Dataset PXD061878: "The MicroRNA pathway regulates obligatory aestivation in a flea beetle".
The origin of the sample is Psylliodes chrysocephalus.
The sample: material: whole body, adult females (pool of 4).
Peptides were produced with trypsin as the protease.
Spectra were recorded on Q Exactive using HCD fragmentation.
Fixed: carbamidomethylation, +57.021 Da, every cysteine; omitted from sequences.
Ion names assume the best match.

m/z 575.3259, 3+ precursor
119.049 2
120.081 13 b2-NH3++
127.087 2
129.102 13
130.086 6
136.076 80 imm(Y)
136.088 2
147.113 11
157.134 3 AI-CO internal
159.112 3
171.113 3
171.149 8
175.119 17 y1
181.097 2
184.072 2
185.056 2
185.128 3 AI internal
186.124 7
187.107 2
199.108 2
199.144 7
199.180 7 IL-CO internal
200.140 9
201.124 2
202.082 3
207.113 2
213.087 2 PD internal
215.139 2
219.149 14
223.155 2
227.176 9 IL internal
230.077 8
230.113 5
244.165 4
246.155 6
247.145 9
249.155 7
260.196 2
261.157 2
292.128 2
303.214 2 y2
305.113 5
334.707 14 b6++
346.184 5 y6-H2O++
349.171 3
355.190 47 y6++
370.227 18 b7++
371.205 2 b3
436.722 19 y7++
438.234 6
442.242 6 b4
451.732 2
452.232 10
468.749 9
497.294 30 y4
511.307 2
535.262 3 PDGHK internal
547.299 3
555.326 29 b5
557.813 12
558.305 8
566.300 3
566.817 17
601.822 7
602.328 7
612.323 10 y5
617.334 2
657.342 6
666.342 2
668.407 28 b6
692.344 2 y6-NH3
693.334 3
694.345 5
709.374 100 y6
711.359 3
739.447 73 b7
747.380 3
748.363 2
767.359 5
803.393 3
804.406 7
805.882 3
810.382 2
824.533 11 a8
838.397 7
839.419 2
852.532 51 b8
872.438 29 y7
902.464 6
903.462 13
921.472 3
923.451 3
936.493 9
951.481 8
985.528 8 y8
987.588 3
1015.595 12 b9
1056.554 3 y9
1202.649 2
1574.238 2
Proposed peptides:
* RVDAILAIYPDGHKR (confidence 0.99)
Modifications: none; Chemical formula: C77H126N24O21; Calculated mass: 1722.9529 Da; Error: +1.7 ppm; Matched intensity: 64%; Cleavages seen: 11 of 14; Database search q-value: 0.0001; Source protein: NADH dehydrogenase [ubiquinone] flavoprotein 2, mitochondrial (PSYICH_LOCUS7637, A0A9P0CSK2); Location: 56-70; Residues the ladder does not order: R1-D3, G12-H13